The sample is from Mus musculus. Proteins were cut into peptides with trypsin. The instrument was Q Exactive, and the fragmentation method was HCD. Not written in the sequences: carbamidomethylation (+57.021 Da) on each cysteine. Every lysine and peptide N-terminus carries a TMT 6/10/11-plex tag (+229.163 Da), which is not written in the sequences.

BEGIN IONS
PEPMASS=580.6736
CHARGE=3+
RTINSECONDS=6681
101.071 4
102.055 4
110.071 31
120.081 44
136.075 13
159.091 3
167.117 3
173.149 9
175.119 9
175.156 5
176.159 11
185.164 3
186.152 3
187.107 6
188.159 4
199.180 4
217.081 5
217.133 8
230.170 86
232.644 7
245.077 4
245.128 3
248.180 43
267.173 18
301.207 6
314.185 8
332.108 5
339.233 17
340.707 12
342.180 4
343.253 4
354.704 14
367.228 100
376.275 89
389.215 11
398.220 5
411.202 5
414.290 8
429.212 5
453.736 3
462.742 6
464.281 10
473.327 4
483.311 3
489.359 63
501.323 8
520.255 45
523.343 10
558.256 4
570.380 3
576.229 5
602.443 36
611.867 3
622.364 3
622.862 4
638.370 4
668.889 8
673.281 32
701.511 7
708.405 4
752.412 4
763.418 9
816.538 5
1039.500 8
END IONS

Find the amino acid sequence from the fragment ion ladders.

The precursor, m/z 580.6736 with charge state 3+, has neutral mass 1738.999 Da.

Stepping through the y ions from the C-terminus, beginning from water plus a proton (19.018):
y1 376.275: +357.257 = K(+229.16)
y2 489.359: +113.084 = L/I
y3 602.443: +113.084 = L/I
y4 701.511: +99.068 = V
y5 816.538: +115.027 = D
Delta mass, final y ion to intact peptide (MH+): 923.47 = residues not identified by this step

Stepping through the b ions from the N-terminus, beginning from a proton (1.007):
b1 367.228: +366.221 = H with the terminal +229.16
b2 464.281: +97.053 = P
b4 708.405: +244.124 = a mass that would fit F + P, or L/I + M
b? 1039.500: +331.095 = residues not identified by this step

Joining the ladders at b 708.405 and y 816.538: 216.07 = a mass that would fit D + T, or E + S

Reading, N- to C-terminus: HP<gap 244.124><gap 216.07>DVLLK (unresolved stretches are given as masses). I and L are not distinguished.

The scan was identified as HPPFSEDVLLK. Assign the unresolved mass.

- PF: calculated 244.121, observed 244.124
- SE: calculated 216.075, observed 216.07
Calculated mass 1739.002 Da; observed 1738.999 Da.

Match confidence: near certain
Annotated peaks: immonium E = 102.055 | immonium H = 110.071 | immonium F = 120.081 | int SE = 217.081 | int PF-CO = 217.133 | tag ion = 230.170 | b2^2 = 232.644 | int ED = 245.077 | int PF = 245.128 | int SED = 332.108 | a1 = 339.233 | int PPF = 342.180 | b4^2 = 354.704 | b1 = 367.228 | y1 = 376.275 | b5-H2O^2 = 389.215 | b5^2 = 398.220 | int PPFS = 429.212 | b6-H2O^2 = 453.736 | b6^2 = 462.742 | b2 = 464.281 | y2 = 489.359 | b7^2 = 520.255 | int PPFSE = 558.256 | int PFSED = 576.229 | y3 = 602.443 | int PPFSED = 673.281 | y4 = 701.511 | b4 = 708.405 | y5 = 816.538 | b7 = 1039.500